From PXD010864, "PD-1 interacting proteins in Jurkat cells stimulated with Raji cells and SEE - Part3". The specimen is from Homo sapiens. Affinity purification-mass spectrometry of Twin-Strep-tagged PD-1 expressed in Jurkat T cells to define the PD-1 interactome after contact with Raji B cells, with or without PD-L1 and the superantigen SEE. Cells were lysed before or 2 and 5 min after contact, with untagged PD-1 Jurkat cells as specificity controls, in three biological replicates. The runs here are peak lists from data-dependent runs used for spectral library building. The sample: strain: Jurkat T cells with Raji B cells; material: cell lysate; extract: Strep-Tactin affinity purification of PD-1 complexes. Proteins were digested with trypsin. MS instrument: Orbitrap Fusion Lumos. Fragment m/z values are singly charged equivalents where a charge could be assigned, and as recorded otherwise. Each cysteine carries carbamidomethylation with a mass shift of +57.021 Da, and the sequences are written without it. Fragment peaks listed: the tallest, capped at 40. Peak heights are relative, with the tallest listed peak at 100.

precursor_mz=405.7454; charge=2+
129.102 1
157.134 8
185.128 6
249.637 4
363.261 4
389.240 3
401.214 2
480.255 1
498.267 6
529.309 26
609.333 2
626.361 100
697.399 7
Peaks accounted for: y4 = 529.309, y5 +P = 626.361, y6 +A = 697.399, b2 +IA = 185.128, y1-H2O = 129.102, y5-NH3 = 609.333, a2 = 157.134, PPER internal = 480.255
Possible identities: {"IAPPERK": "confident"}
Chemical formula: C36H63N11O10; Calculated monoisotopic mass: 809.4759 Da; Precursor mass error: +0.4 ppm; Explained intensity: 90%; Cleavages seen: 3 of 6; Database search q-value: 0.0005; Neutral mass: 809.476 Da; Cleavage: one end was not made by the enzyme